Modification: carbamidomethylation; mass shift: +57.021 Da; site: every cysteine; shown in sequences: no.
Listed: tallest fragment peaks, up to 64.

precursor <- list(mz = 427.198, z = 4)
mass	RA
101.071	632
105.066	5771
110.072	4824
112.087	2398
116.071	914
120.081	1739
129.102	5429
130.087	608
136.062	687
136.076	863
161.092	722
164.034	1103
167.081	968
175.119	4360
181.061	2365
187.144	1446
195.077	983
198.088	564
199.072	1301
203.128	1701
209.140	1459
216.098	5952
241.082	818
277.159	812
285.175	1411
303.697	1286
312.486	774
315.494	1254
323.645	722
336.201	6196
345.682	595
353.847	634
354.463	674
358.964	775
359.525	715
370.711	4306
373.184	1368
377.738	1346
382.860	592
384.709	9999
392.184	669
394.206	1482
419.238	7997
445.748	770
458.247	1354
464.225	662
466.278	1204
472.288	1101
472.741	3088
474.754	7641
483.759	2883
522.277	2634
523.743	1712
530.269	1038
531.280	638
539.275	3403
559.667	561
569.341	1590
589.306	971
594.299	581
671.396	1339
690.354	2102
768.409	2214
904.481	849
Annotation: no ion series assigned
Peptide matches: none found
Observed mass: 1704.763 Da

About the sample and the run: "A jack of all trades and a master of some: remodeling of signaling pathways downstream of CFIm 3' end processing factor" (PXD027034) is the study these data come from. The material is from Homo sapiens. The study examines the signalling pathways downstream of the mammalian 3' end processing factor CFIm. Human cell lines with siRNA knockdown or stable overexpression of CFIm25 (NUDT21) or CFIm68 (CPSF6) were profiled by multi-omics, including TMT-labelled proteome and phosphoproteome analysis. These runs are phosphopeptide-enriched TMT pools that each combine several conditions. Sample conditions: material: cultured cells (cell line). Mass spectrometer: Q Exactive HF.